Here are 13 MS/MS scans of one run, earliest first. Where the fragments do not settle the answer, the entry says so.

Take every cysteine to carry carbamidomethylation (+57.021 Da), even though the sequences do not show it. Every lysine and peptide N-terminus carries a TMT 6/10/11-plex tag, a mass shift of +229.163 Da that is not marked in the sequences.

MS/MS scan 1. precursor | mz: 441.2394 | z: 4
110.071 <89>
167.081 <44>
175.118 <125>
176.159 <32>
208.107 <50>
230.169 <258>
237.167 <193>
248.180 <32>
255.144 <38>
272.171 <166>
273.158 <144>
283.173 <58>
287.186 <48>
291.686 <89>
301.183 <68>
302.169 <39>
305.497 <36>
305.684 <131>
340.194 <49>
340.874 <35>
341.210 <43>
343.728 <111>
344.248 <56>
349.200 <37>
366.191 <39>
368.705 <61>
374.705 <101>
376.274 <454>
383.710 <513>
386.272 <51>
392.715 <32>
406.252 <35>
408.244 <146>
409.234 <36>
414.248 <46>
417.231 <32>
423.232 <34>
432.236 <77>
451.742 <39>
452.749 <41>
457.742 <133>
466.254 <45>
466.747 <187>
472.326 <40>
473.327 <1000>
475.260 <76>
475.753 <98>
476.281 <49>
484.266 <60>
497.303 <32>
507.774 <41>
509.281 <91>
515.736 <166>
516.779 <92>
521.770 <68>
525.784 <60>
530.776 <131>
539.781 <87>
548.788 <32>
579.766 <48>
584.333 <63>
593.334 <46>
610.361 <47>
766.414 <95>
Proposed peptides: {"RSHSS[+79.9663]PSQIPK": 0.75, "RSHS[+79.9663]SPSQIPK": 0.25}
The site of the modification is ambiguous.
Assigned peaks for the first candidate: imm H (110.071), tag ion (230.169), y2++ (237.167), b3++ (305.684), b4-H2O++ (340.194), b4++ (349.200), y1+ (376.274), b5-H3PO4++ (383.710), b1+ (386.272), b6-H3PO4++ (432.236), y2+ (473.327), b7-H3PO4++ (475.753), b7-H2O++ (515.736), b8-H3PO4++ (539.781), b8-H2O++ (579.766), b3-NH3+ (593.334), b3+ (610.361), b5-H3PO4+ (766.414)

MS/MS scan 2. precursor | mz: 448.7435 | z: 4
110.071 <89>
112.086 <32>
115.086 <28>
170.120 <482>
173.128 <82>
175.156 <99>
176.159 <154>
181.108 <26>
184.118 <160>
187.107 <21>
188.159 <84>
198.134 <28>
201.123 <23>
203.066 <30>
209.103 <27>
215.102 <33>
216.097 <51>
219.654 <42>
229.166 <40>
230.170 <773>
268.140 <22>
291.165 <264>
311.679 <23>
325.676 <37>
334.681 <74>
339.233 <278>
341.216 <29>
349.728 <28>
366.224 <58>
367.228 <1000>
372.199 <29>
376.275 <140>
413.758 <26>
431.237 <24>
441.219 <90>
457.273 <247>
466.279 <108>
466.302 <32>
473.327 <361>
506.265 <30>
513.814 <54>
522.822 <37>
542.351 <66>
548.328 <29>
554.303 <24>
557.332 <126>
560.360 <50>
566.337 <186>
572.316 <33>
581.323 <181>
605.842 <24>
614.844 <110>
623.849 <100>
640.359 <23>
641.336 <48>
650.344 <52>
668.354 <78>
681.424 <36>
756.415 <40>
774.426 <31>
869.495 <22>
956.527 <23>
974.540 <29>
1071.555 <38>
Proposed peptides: {"HVDSLSQRS[+79.9663]PK": 0.90, "HVDSLS[+79.9663]QRSPK": 0.05}
The site of the modification is ambiguous.
Backbone bonds with an ion: 6 of 10 | Order not shown by the fragments: V2-D3, S6-S9
Assigned peaks for the first candidate: imm H (110.071), imm R-NH3 (112.086), internal SL-CO (173.128), b1++ (184.118), internal VD-CO (187.107), internal SL (201.123), internal DS (203.066), internal VD (215.102), internal SQ (216.097), tag ion (230.170), b3++ (291.165), b4-H2O++ (325.676), b4++ (334.681), a1+ (339.233), y4-H3PO4++ (349.728), b1+ (367.228), internal SQR (372.199), y1+ (376.275), y5-H3PO4++ (413.758), y6-H3PO4++ (457.273), y2+ (473.327), y6++ (506.265), y7-H3PO4++ (513.814), y3-H3PO4+ (542.351), y8-H3PO4++ (557.332), b3+ (581.323), y9-H3PO4++ (614.844), a4+ (640.359), b4-H2O+ (650.344), b4+ (668.354)

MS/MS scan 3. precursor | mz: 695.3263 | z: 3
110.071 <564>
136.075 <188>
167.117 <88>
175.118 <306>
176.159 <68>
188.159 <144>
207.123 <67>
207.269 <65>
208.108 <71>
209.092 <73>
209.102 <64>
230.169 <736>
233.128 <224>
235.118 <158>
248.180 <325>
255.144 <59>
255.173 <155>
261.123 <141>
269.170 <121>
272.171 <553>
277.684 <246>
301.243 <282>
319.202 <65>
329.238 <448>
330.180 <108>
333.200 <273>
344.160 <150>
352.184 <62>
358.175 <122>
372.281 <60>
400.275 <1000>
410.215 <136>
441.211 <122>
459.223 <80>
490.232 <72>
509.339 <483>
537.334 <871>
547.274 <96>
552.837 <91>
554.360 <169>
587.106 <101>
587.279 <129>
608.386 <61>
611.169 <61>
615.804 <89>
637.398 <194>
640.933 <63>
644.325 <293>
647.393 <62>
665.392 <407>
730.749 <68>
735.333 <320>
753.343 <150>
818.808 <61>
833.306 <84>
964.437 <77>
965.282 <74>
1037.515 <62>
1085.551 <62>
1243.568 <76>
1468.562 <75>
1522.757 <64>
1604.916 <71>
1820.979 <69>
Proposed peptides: {"VAHQPPYTQPHCS[+79.9663]PR": 0.95}
Backbone bonds with an ion: 7 of 14 | Order not shown by the fragments: P5-Q9, P10-S13
Assigned peaks: imm H (110.071), imm Y (136.075), y1+ (175.118), internal PH-CO (207.123), internal AH (209.102), tag ion (230.169), internal PY-CO (233.128), internal PH (235.118), y2-NH3+ (255.144), internal PY (261.123), b3++ (269.170), y2+ (272.171), a1+ (301.243), b1+ (329.238), b4++ (333.200), internal PPY (358.175), a2+ (372.281), b2+ (400.275), internal PPYT (459.223), internal PYTQ (490.232), a3+ (509.339), b3+ (537.334), internal PPYTQ (587.279), a4+ (637.398), b4+ (665.392), y6-H3PO4+ (735.333), y6+ (833.306), y8-H3PO4+ (964.437)

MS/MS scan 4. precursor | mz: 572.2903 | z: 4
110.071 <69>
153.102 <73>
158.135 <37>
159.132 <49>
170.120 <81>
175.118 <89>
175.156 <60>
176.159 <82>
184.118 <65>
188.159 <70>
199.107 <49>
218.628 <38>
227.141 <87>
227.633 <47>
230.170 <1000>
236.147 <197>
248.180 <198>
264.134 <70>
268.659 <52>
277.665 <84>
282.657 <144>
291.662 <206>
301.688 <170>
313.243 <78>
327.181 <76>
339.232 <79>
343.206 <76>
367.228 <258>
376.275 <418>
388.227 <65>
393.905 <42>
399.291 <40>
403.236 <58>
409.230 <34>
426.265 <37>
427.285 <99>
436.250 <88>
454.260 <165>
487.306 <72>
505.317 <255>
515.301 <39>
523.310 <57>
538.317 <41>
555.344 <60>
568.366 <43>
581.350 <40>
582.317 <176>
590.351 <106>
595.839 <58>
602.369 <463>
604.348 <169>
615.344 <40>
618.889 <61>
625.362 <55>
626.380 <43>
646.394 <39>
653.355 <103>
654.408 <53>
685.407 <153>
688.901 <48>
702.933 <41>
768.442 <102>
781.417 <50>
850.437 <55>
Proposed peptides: {"HSQAQS[+79.9663]KPTT[+79.9663]PEK": 0.95}
Backbone bonds with an ion: 8 of 12 | Order not shown by the fragments: S6-T10
Assigned peaks: imm H (110.071), b1++ (184.118), internal PT (199.107), b2-H2O++ (218.628), b2++ (227.633), tag ion (230.170), b3-H2O++ (282.657), b3++ (291.662), y3++ (301.688), b4++ (327.181), a1+ (339.232), y4-H3PO4++ (343.206), b1+ (367.228), y1+ (376.275), a2+ (426.265), b2-H2O+ (436.250), b2+ (454.260), y2-H2O+ (487.306), y2+ (505.317), b3+ (582.317), y3+ (602.369), b7-H3PO4++ (604.348), a4+ (625.362), b4+ (653.355), y4-H3PO4+ (685.407), b5+ (781.417), b6-H3PO4+ (850.437)

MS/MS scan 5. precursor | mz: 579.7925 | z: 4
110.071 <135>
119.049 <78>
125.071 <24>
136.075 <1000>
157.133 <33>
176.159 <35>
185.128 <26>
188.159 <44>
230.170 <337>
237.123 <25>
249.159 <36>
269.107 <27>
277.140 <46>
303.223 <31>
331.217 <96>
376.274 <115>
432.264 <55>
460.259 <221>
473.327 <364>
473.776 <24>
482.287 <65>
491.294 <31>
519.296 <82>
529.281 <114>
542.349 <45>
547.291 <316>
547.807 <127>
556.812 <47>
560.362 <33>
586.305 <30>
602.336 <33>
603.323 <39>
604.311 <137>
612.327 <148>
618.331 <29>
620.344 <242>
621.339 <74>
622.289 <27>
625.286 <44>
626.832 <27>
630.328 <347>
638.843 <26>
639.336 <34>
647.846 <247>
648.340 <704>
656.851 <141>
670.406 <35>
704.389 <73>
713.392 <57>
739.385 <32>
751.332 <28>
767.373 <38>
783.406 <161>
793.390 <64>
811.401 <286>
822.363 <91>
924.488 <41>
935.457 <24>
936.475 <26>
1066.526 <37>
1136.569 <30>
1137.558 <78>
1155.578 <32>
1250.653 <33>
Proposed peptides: {"TESTYLAEMHRQS[+79.9663]PK": 0.99}
Backbone bonds with an ion: 8 of 14 | Order not shown by the fragments: A7-S13
Assigned peaks: imm H (110.071), imm Y (136.075), internal LA-CO (157.133), internal LA (185.128), tag ion (230.170), internal MH (269.107), a1+ (303.223), b1+ (331.217), y1+ (376.274), a2+ (432.264), b2+ (460.259), y2+ (473.327), y6-H3PO4++ (482.287), a3+ (519.296), b3-H2O+ (529.281), y3-H3PO4+ (542.349), b3+ (547.291), y7-H3PO4++ (547.807), y8-H3PO4++ (612.327), a4+ (620.344), b4-H2O+ (630.328), y9-H3PO4++ (647.846), b4+ (648.340), y4-H3PO4+ (670.406), y10-H3PO4++ (704.389), a5+ (783.406), b5-H2O+ (793.390), b5+ (811.401), b6+ (924.488)

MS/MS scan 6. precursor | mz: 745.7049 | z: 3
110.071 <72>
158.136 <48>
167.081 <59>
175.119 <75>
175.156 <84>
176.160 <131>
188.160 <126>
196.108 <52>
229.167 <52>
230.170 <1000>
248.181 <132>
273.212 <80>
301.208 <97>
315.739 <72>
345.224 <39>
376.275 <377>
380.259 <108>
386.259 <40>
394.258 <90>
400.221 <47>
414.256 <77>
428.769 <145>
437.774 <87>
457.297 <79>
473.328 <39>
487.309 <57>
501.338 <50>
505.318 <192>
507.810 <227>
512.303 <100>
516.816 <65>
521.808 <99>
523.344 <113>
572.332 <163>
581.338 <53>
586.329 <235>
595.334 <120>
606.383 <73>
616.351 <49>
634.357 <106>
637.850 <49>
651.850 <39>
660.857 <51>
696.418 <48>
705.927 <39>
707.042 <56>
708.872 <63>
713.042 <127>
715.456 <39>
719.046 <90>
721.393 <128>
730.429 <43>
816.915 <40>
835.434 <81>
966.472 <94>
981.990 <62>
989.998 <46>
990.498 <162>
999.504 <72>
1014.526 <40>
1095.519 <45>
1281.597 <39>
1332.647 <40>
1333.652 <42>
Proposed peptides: {"AKES[+79.9663]WEMNSEEK": 0.99}
Backbone bonds with an ion: 10 of 11 | Order not shown by the fragments: K2-E3
Assigned peaks: tag ion (230.170), a1+ (273.212), b1+ (301.208), y1+ (376.275), b3++ (394.258), b4-H3PO4++ (428.769), y2-H2O+ (487.309), y2+ (505.318), b5-H3PO4++ (521.808), b6-H3PO4++ (586.329), y3-H2O+ (616.351), y3+ (634.357), b7-H3PO4++ (651.850), b8-H3PO4++ (708.872), p-H3PO4+++ (713.042), y4+ (721.393), b10-H3PO4++ (816.915), y5+ (835.434), y6+ (966.472), y7+ (1095.519), y8+ (1281.597)

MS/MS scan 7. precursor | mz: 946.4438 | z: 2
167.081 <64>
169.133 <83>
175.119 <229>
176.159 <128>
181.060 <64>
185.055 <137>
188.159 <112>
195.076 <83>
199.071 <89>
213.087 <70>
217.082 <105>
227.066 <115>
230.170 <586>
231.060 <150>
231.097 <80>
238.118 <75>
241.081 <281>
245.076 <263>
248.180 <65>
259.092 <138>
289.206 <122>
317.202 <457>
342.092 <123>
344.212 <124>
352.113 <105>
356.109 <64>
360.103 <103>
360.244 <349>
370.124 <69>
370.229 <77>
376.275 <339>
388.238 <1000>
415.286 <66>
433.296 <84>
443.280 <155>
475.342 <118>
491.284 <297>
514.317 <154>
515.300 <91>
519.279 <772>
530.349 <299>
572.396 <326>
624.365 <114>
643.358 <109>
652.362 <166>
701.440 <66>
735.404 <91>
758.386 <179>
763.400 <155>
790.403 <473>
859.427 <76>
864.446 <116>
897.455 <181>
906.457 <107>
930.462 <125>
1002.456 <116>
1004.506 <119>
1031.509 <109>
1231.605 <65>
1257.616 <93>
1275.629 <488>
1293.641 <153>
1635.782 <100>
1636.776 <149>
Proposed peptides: {"SAMPFTAS[+79.9663]PASSTTAR": 0.99}
Backbone bonds with an ion: 7 of 15 | Order not shown by the fragments: P4-F5, A7-S8, P9-A15
Assigned peaks: y1+ (175.119), tag ion (230.170), a1+ (289.206), b1+ (317.202), a2+ (360.244), b2-H2O+ (370.229), b2+ (388.238), a3+ (491.284), b3+ (519.279), a5+ (735.404), b5+ (763.400), y8+ (790.403), y9-H3PO4+ (859.427), b6+ (864.446), p-H3PO4++ (897.455), y10-H3PO4+ (930.462), b8-H3PO4+ (1004.506), y11-H3PO4+ (1031.509), y13-H3PO4+ (1275.629)

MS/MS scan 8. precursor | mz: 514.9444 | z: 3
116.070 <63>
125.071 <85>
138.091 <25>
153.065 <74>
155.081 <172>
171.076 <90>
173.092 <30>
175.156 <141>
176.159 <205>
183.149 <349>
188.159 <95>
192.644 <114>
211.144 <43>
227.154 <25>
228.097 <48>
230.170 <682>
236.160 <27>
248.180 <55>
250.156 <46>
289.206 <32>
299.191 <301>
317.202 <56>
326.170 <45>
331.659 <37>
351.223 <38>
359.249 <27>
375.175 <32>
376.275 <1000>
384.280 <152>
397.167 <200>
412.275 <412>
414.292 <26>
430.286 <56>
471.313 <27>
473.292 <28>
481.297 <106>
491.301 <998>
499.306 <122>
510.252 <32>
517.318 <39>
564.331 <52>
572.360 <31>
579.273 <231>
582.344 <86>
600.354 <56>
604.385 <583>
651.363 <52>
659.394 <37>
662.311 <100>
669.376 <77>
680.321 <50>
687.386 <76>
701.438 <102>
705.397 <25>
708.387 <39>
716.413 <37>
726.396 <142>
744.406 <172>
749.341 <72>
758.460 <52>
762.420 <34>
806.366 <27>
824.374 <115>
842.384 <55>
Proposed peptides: {"S[+79.9663]ISTSGPLDK": 0.98}
Backbone bonds with an ion: 7 of 9 | Order not shown by the fragments: S3-S5
Assigned peaks: internal GP (155.081), internal PL-CO (183.149), internal PL (211.144), tag ion (230.170), internal PLD (326.170), y4++ (351.223), y1-NH3+ (359.249), y1+ (376.275), b1+ (397.167), b2-H3PO4+ (412.275), y2-H2O+ (473.292), y2+ (491.301), b3-H3PO4+ (499.306), b2+ (510.252), b3-H2O+ (579.273), b4-H3PO4+ (600.354), y3+ (604.385), b4-H2O+ (680.321), b5-H3PO4+ (687.386), y4+ (701.438), b6-H3PO4+ (744.406), y5+ (758.460), b6-H2O+ (824.374), b6+ (842.384)

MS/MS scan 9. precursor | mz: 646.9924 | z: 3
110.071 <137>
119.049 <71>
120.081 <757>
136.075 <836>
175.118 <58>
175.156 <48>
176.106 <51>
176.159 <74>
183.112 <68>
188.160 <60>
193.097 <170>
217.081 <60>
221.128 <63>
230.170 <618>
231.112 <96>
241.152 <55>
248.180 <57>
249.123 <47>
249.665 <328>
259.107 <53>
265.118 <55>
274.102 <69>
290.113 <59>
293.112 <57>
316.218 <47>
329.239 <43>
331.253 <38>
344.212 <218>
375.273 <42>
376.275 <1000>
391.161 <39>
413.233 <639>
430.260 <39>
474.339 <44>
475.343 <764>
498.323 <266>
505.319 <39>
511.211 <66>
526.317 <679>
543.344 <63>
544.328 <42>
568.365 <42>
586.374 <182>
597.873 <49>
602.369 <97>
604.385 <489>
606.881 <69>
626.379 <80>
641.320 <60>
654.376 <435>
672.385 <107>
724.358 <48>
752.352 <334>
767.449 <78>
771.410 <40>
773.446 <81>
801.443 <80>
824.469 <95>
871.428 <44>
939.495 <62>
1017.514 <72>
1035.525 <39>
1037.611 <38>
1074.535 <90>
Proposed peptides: {"NS[+79.9663]IQFTDGYEVK": 0.99}
Backbone bonds with an ion: 9 of 11 | Order not shown by the fragments: I3-Q4, F5-T6
Assigned peaks: imm F (120.081), imm Y (136.075), internal TD (217.081), internal FT-CO (221.128), tag ion (230.170), internal FT-H2O (231.112), internal FT (249.123), internal YE-CO (265.118), internal TDG (274.102), internal YE (293.112), a1+ (316.218), b1+ (344.212), y1+ (376.275), b2-H3PO4+ (413.233), y2+ (475.343), b2+ (511.211), b3-H3PO4+ (526.317), y3-H2O+ (586.374), y3+ (604.385), p-NH3+++ (641.320), b4-H3PO4+ (654.376), a4+ (724.358), b4+ (752.352), y4+ (767.449), b5-H3PO4+ (801.443), y5+ (824.469), y6+ (939.495), b7-H3PO4+ (1017.514), b8-H3PO4+ (1074.535)

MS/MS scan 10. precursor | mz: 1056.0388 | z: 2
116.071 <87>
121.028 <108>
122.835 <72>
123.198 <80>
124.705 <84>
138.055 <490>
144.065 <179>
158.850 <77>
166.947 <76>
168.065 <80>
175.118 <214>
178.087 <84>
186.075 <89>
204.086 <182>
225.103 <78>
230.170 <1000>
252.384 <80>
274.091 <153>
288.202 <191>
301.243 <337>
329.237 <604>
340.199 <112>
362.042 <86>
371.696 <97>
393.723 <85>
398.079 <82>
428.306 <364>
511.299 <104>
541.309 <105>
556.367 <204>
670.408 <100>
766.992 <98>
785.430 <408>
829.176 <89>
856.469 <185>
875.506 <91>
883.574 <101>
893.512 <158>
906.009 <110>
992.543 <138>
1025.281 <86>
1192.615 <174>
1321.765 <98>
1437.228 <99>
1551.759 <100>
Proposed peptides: {"VVQNDAYTAPALPSS[+79.9663]IR": 0.65, "VVQNDAYTAPALPS[+79.9663]SIR": 0.30}
The site of the modification is ambiguous.
Assigned peaks for the first candidate: y1+ (175.118), tag ion (230.170), y2+ (288.202), a1+ (301.243), b1+ (329.237), b2+ (428.306), y5-H3PO4+ (541.309), b3+ (556.367), b4+ (670.408), b5+ (785.430), b6+ (856.469), y9-H3PO4+ (893.512)

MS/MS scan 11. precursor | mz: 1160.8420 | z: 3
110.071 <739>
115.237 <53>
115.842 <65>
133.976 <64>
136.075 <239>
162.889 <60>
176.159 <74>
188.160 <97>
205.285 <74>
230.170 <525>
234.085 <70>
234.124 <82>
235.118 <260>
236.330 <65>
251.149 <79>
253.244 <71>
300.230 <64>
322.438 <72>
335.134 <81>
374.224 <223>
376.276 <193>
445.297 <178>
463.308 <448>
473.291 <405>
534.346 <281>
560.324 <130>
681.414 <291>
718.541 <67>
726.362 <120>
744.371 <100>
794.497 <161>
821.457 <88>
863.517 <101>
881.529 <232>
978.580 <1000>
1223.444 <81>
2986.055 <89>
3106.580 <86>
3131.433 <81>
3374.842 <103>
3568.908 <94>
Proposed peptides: {"SGVSS[+79.9663]DNEDDDDEEDGNYLHPSLFASK": 0.85, "SGVSSDNEDDDDEEDGNY[+79.9663]LHPSLFASK": 0.05}
The site of the modification is ambiguous.
Backbone bonds with an ion: 10 of 26 | Order not shown by the fragments: S1-G2, S5-H20
Assigned peaks for the first candidate: imm H (110.071), imm Y (136.075), tag ion (230.170), internal HP (235.118), internal LH (251.149), internal GNY (335.134), b2+ (374.224), y1+ (376.276), a3+ (445.297), y2+ (463.308), b3+ (473.291), y3+ (534.346), b4+ (560.324), y4+ (681.414), b6-H3PO4+ (744.371), y5+ (794.497), y6-H2O+ (863.517), y6+ (881.529), y7+ (978.580)

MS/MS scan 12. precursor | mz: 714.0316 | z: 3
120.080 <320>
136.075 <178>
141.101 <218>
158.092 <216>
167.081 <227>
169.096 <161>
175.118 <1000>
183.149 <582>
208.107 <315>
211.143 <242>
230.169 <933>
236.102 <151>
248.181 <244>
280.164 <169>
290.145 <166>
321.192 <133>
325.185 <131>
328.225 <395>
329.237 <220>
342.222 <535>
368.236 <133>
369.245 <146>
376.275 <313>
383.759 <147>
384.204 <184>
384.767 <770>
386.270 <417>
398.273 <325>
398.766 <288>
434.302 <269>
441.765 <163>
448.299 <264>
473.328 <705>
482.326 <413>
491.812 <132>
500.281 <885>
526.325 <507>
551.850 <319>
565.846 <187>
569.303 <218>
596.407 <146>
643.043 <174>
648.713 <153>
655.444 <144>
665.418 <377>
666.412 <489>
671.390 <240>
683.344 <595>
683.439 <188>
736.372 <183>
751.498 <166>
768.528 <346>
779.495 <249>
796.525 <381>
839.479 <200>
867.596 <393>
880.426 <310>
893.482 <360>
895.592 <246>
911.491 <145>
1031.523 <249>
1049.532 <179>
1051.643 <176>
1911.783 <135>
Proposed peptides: {"RIPSIVSS[+79.9663]PLNS[+79.9663]PLDR": 0.95}
Backbone bonds with an ion: 9 of 15 | Order not shown by the fragments: I2-P3, S8-S12, P13-L14
Assigned peaks: y1-NH3+ (158.092), y1+ (175.118), internal IP-CO (183.149), internal IP (211.143), tag ion (230.169), y2+ (290.145), internal PLN (325.185), b4++ (342.222), b1+ (386.270), b5++ (398.766), b6++ (448.299), b2-NH3+ (482.326), b7++ (491.812), y4+ (500.281), b8-H3PO4++ (526.325), y5-H3PO4+ (569.303), b3+ (596.407), a4+ (655.444), b4-NH3+ (666.412), y6-H3PO4+ (683.344), b4+ (683.439), a5+ (768.528), b5-NH3+ (779.495), b5+ (796.525), a6+ (867.596), y8-H3PO4+ (893.482), b6+ (895.592), b8-H3PO4+ (1051.643)

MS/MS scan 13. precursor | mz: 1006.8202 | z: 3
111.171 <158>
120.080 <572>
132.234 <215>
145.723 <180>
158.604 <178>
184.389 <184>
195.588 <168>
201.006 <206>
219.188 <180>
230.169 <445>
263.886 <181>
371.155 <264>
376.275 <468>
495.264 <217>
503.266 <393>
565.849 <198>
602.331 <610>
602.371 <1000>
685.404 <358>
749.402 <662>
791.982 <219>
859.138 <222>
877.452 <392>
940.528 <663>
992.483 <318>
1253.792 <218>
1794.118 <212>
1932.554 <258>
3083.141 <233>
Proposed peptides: {"DASVFQDESNMSVLDIPSAT[+79.9663]PEK": 0.90}
Backbone bonds with an ion: 7 of 22 | Order not shown by the fragments: D1-S3, E8-T20, P21-E22
Assigned peaks: imm F (120.080), tag ion (230.169), y1+ (376.275), b3+ (503.266), b4+ (602.331), y3+ (602.371), y4-H3PO4+ (685.404), b5+ (749.402), b6+ (877.452), y7-H3PO4+ (940.528), b7+ (992.483)

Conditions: In terms of species, the sample is from Homo sapiens. Experimental condition: material: biliary tract cancer cells; strain: KKU-100; time: 30 min; extract: Fe(III)-IMAC phosphopeptide enrichment. The peptides result from digestion with trypsin. MS/MS acquired on Q Exactive.